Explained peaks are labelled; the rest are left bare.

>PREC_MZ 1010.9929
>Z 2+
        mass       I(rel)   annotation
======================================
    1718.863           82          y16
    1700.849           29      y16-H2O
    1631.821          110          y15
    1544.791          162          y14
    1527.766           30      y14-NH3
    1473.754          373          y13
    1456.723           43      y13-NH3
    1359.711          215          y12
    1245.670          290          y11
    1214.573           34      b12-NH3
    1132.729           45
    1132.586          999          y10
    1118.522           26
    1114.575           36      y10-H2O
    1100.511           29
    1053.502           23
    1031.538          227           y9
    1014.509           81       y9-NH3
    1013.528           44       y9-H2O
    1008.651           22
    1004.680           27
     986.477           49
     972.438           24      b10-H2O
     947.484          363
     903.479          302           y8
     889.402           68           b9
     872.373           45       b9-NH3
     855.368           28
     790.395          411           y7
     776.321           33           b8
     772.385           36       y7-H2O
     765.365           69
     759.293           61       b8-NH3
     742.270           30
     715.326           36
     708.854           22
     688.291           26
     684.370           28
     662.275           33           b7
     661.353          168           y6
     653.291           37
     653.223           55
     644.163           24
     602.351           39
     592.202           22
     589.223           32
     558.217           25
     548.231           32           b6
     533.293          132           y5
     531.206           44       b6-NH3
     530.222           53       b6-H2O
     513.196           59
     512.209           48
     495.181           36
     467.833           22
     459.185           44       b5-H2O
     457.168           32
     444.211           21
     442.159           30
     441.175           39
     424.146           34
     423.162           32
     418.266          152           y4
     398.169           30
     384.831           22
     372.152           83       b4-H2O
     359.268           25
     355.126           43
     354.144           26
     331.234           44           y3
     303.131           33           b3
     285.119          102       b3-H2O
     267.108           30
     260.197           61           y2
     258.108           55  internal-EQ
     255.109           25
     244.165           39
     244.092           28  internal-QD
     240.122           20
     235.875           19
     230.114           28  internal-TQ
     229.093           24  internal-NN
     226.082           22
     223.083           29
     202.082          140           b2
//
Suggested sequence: NSTSSANNITQIEQDSAIK
ID confidence: secure, 99%
Modifications: none
Molecular formula: C81H137N25O35
Intensity explained: 74%
Backbone bonds with an ion: 16 of 18
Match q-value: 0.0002
Taxon: Saccharomyces cerevisiae
Measured neutral mass: 2019.971 Da

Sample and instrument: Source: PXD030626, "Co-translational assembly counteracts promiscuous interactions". The sample under study is from Saccharomyces cerevisiae. Sample conditions: material: affinity pull-down eluate. Digestion enzyme: trypsin. Acquired on Orbitrap Fusion Lumos. Fragments with a clear isotope pattern were recalculated as singly charged ions.